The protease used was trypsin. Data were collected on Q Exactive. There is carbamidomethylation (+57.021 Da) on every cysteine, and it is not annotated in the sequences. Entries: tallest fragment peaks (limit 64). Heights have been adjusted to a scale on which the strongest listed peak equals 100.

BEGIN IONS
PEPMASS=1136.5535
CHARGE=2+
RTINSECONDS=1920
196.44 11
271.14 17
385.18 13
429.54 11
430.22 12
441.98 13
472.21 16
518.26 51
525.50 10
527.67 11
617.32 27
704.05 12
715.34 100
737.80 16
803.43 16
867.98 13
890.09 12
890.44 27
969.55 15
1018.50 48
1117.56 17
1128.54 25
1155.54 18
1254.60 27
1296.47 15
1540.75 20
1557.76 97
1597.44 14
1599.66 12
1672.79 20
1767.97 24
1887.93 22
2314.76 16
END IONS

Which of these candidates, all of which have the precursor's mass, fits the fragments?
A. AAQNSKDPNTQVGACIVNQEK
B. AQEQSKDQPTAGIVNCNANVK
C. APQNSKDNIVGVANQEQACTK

Option A. Count of matched b and y ions: 14 for A, 0 for B and 0 for C.

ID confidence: 99%
Labelled peaks: 518.26 y4; 617.32 y5 +V; 890.44 y7 +CI; 1018.50 y9 +GA; 1117.56 y10 +V; 1557.76 y14; 1672.79 y15 +D; 1887.93 y17 +SK; 271.14 b3 +AAQ; 385.18 b4 +N; 472.21 b5 +S; 715.34 b7 +KD; 1155.54 b11; 1254.60 b12 +V